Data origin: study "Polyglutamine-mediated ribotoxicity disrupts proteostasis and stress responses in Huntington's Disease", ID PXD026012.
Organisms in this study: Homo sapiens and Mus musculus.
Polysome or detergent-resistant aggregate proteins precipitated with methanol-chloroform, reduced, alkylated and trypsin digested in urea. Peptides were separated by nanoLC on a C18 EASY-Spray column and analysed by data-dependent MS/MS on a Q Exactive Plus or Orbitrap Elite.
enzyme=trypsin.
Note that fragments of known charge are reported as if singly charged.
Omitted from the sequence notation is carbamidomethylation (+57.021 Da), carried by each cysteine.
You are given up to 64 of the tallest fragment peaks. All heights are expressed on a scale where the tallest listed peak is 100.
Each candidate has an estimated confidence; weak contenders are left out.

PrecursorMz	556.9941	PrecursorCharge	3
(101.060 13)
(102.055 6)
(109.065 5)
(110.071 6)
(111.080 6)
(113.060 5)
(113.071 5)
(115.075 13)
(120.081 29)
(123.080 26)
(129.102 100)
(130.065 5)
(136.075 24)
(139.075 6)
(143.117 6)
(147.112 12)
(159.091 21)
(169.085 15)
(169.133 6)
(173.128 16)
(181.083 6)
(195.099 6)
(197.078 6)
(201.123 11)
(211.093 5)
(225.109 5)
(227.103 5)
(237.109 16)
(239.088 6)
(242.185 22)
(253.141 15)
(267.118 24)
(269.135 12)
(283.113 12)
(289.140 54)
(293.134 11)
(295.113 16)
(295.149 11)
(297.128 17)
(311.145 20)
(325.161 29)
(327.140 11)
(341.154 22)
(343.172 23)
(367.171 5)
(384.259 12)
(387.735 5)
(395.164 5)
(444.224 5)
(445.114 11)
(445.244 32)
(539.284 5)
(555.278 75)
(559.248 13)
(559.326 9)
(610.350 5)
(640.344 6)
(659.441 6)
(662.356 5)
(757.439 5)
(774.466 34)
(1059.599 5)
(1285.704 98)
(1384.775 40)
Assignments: none made
Best match: no confident match
Precursor neutral mass: 1667.960 Da